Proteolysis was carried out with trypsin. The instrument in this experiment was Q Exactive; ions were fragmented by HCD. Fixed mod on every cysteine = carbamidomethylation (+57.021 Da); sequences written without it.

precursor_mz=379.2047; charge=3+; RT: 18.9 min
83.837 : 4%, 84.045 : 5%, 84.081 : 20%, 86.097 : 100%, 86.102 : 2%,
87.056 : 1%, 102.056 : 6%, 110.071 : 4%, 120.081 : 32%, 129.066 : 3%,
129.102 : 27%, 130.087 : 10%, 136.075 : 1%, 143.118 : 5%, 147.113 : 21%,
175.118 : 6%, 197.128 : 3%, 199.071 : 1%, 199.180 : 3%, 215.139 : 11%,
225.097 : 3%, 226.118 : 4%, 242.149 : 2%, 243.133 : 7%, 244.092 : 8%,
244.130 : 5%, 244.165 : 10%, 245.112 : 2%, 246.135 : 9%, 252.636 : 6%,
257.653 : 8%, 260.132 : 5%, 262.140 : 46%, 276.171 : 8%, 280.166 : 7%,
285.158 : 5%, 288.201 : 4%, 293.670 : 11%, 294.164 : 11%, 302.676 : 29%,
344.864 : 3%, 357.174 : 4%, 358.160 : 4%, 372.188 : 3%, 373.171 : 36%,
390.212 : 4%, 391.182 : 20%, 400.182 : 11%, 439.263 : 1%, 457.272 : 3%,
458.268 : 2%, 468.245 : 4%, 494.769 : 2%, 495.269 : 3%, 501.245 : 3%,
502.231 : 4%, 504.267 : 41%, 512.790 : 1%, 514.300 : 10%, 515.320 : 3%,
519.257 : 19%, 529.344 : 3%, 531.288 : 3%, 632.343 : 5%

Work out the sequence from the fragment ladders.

Neutral mass 1134.592 Da (precursor m/z 379.2047, 3+).

In the y series, reading runs from the C-terminus and begins at water plus a proton (19.018):
y1 147.113: +128.095 = K
y2 262.140: +115.027 = D
y3 391.182: +129.042 = E
y4 504.267: +113.085 = L/I
Gap from the last y ion to MH+: 631.33 = a stretch that the mass alone does not identify

b ladder as read from the N-terminus, with a proton (1.007) as the base:
b2 276.171: +275.164 = a gap consistent with F + K
b3 390.212: +114.041 = N
b4 519.257: +129.045 = E
b5 632.343: +113.086 = L/I

Result: <275.164>NELLEDK, incomplete where a mass is shown. L = Leu or Ile.

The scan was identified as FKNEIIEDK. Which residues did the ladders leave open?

The gap of 275.164 is FK, calculated 275.163.
Total: 1134.592 Da calculated, 1134.592 Da from the precursor.

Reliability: 99%
Peaks accounted for: 84.045 = Imm-E-H2O | 84.081 = Imm-K-NH3 | 86.097 = Imm-L/I | 87.056 = Imm-N | 102.056 = Imm-E | 120.081 = Imm-F | 129.102 = y1-H2O | 130.087 = y1-NH3 | 147.113 = y1 | 215.139 = internal EI-CO | 243.133 = internal EI | 244.092 = internal NE | 244.130 = y2-H2O | 245.112 = y2-NH3 | 252.636 = y4++ | 260.132 = b4++ | 262.140 = y2 | 276.171 = b2 | 357.174 = internal NEI | 358.160 = internal IED | 372.188 = internal KNE | 373.171 = y3-H2O | 390.212 = b3 | 391.182 = y3 | 494.769 = y8++ | 501.245 = b4-H2O | 502.231 = b4-NH3 | 504.267 = y4 | 519.257 = b4 | 632.343 = b5